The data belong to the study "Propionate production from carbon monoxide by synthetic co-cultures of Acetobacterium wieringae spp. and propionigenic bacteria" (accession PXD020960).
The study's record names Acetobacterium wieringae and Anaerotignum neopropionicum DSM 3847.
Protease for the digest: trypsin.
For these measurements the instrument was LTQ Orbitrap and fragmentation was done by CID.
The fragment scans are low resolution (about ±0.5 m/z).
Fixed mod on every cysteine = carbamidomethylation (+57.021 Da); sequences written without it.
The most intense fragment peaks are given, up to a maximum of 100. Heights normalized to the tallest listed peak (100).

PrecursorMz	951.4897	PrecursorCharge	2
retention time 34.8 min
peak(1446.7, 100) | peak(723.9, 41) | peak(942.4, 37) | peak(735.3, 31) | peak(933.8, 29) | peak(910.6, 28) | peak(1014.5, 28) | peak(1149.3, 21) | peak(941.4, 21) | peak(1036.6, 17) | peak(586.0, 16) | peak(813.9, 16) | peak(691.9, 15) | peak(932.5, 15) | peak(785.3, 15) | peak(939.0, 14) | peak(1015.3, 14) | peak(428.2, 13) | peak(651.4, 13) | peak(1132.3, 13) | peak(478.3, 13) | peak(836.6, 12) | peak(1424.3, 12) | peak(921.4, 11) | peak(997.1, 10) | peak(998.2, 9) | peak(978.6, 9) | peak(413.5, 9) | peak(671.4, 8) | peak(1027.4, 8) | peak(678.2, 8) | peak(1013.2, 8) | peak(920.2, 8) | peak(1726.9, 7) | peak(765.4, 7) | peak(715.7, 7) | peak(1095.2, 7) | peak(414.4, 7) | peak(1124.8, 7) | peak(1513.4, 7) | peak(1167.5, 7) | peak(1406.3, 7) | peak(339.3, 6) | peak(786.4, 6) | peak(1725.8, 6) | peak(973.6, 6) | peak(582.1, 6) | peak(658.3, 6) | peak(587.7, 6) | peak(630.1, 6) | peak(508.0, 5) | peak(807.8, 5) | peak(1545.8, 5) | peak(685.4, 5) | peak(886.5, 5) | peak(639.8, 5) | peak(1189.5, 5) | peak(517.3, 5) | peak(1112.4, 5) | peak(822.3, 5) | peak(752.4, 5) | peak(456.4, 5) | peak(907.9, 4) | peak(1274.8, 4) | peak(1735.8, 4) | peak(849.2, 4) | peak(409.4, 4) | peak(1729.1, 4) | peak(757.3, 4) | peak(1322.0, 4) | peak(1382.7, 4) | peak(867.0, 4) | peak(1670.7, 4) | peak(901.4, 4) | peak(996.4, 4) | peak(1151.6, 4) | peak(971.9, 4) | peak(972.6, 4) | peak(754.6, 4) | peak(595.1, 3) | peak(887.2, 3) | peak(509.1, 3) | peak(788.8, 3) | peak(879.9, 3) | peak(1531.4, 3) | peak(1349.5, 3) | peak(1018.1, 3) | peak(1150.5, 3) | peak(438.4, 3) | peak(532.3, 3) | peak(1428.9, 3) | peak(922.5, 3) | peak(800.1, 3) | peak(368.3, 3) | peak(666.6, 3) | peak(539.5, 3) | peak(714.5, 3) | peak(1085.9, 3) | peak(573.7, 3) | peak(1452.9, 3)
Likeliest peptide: QVEVPAEIDSVGSLGVM(+15.99)R, confident
Precursor error: +4.4 ppm
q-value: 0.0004
Neutral mass: 1900.965 Da
What each peak is: 1446.7 is y14+ | 723.9 is y14++ | 942.4 is precursor-H2O++ | 735.3 is y7+ | 1149.3 is y11+ or b11-H2O+ | 1036.6 is y10+ | 428.2 is a4+ | 478.3 is y4+ | 921.4 is y9+ | 678.2 is y6+ | 1167.5 is b11+ | 1545.8 is y15+ | 1349.5 is y13+ | 922.5 is y9+ isotope